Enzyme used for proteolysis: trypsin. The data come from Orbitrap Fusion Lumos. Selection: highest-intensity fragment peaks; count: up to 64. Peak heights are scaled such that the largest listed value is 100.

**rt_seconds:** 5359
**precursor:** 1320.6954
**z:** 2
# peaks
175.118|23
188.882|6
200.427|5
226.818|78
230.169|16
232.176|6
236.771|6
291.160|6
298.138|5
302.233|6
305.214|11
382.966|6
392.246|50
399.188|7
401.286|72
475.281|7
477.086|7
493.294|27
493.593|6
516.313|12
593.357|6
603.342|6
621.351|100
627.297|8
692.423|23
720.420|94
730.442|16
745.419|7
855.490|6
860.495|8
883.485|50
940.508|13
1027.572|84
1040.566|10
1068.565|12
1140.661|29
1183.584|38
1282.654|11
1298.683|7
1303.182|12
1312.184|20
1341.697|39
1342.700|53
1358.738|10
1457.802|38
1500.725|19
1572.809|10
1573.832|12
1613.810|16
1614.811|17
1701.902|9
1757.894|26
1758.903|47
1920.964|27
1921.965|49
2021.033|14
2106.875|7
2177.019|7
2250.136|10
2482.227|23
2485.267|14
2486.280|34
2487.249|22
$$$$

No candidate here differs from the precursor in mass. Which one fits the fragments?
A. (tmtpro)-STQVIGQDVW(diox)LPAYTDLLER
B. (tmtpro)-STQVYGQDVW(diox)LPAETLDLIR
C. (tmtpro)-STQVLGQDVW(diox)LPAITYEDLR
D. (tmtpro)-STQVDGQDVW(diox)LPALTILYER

B, namely (tmtpro)-STQVYGQDVW(diox)LPAETLDLIR. Matched b and y ions: 6 for A, 22 for B, 6 for C and 6 for D.

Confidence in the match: highly likely
Peaks accounted for:
| m/z | ion |
|---|---|
| 175.118 | y1 |
| 298.138 | internal PAE |
| 305.214 | whole tag |
| 392.246 | b1 |
| 399.188 | internal PAET |
| 401.286 | y3 |
| 475.281 | b2-H2O |
| 493.294 | b2 |
| 516.313 | y4 |
| 593.357 | a3 |
| 603.342 | b3-H2O |
| 621.351 | b3 |
| 627.297 | internal PAETLD |
| 692.423 | a4 |
| 720.420 | b4 |
| 730.442 | y6 |
| 855.490 | a5 |
| 883.485 | b5 |
| 940.508 | b6 |
| 1027.572 | y9 |
| 1040.566 | a7 |
| 1068.565 | b7 |
| 1140.661 | y10 |
| 1183.584 | b8 |
| 1282.654 | b9 |
| 1312.184 | precursor-NH3 2+ |
| 1341.697 | y11-NH3 |
| 1342.700 | y11-NH3 M+1 |
| 1358.738 | y11 |
| 1457.802 | y12 |
| 1500.725 | b10 |
| 1572.809 | y13 |
| 1613.810 | b11 |
| 1614.811 | b11 M+1 |
| 1757.894 | y15 |
| 1758.903 | y15 M+1 |
| 1920.964 | y16 |
| 1921.965 | y16 M+1 |